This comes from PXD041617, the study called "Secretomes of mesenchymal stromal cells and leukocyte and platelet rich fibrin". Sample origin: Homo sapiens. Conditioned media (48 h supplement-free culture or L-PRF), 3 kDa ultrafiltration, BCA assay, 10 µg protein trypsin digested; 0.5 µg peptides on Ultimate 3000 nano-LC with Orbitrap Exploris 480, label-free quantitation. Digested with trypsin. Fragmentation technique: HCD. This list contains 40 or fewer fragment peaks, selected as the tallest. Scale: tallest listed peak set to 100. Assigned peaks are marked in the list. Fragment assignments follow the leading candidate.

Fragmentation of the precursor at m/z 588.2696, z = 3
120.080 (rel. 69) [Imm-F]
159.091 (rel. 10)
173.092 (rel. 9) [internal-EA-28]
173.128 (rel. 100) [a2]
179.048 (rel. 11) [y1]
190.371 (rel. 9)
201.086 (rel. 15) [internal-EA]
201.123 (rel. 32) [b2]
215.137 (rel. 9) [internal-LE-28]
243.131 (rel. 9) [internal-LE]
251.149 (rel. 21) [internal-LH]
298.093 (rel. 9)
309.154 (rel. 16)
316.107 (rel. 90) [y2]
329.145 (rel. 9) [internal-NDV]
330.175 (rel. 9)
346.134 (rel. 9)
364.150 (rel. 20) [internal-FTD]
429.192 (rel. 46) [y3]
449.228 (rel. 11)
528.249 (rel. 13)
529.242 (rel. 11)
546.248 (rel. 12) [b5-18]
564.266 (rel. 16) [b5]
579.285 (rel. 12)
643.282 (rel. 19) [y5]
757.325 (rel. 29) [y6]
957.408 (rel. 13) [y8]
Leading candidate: SLFTDLEAENDVLHC[Carbamidomethyl]
Confidence: 0.99
Modified residues: carbamidomethylation on C15; Formula: C75H115N19O28S; Calculated mass: 1761.7880 Da; Error: -0.6 ppm; Intensity explained: 83%; Bond coverage: 8 of 14; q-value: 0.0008; Neutral mass: 1761.787 Da; Stretches of unproven order: S1-L2, F3-D5, L6-E7, A8-E9, D11-V12